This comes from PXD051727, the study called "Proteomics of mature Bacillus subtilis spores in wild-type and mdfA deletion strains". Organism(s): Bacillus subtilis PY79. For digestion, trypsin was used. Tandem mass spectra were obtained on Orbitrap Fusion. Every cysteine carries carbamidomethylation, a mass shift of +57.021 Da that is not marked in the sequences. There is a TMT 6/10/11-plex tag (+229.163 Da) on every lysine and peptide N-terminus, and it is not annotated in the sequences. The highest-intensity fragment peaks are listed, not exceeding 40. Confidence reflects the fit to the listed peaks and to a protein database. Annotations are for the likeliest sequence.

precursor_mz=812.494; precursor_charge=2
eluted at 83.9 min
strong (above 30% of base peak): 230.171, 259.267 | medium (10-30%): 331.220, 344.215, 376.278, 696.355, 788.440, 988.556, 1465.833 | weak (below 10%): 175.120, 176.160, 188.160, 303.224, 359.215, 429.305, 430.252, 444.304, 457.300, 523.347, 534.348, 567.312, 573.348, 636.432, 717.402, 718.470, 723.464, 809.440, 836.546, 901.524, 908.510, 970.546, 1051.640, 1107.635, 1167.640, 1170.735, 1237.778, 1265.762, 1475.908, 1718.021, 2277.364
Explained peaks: 376.278 y1 +K, 523.347 y2 +F, 636.432 y3 +I, 723.464 y4 +S, 836.546 y5 +L, 1051.640 y8 +GSA, 331.220 b1 +T, 444.304 b2 +L, 573.348 b3 +E, 717.402 b5 +GS, 788.440 b6 +A, 901.524 b7 +L, 988.556 b8 +S, 970.546 b8-H2O, 303.224 a1, 230.171 whole tag
Candidates:
#1 TLEGSALSIFK [0.90]
PTMs: only the fixed ones
Calculated mass: 1622.9649 Da
Bonds covered: 9 of 10
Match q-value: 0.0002
Taxon: Bacillus subtilis
Order taken from the database: G4-S5